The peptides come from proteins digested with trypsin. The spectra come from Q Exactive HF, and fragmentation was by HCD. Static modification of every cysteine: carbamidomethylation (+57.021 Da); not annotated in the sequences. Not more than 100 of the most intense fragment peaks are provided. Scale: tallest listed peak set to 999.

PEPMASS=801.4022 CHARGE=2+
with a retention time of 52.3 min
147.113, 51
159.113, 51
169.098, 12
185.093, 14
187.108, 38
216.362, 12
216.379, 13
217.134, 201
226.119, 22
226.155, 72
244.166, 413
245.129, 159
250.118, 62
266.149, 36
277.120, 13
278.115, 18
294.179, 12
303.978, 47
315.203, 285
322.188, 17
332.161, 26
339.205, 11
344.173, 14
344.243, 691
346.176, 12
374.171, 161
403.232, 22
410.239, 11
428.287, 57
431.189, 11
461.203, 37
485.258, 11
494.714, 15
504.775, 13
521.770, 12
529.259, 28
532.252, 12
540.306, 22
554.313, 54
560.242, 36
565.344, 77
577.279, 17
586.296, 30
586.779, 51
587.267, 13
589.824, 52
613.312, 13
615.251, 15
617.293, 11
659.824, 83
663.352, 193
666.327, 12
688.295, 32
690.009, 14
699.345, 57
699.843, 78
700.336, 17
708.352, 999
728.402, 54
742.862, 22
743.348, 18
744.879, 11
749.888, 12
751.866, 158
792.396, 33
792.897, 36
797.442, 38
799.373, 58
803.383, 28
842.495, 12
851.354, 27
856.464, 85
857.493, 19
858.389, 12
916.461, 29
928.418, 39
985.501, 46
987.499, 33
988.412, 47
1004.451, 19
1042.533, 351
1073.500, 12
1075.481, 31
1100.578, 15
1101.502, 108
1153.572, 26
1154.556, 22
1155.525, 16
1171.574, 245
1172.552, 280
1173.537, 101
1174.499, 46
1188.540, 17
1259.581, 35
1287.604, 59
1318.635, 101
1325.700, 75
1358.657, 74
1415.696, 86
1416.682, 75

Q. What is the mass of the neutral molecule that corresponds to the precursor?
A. (m/z − 1.00728) × 2 = 1600.790 Da.

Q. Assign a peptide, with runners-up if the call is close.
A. VSPFEGEQYHIAPK (prob. 0.99)

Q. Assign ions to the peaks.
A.
mz,ion
147.11,y(1)
159.11,a(2)
169.10,b(2)-H2O
185.09,int SP
187.11,b(2)
217.13,int PF-CO
226.16,y(2)-H2O
244.17,y(2)
245.13,int PF
266.15,b(3)-H2O
277.12,int FE
315.20,y(3)
322.19,int HIA
332.16,int SPF
374.17,int PFE
428.29,y(4)
461.20,int SPFE
521.77,y(9)++
565.34,y(5)
577.28,y(10)-H2O++
586.30,y(10)++
617.29,b(6)
659.82,y(11)++
688.30,int PFEGEQ
699.35,y(12)-H2O++
699.84,y(12)-NH3++
708.35,y(12)++
728.40,y(6)
742.86,y(13)-H2O++
743.35,y(13)-NH3++
751.87,y(13)++
792.40,precursor-H2O++
792.90,precursor-NH3++
856.46,y(7)
985.50,y(8)
1042.53,y(9)
1153.57,y(10)-H2O
1154.56,y(10)-NH3
1171.57,y(10)
1287.60,b(11)
1318.64,y(11)
1415.70,y(12)

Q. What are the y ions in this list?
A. y1, y2, y3, y4, y5, y6, y7, y8, y9, y10, y11, y12 and y13.

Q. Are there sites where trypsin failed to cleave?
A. Count: 0.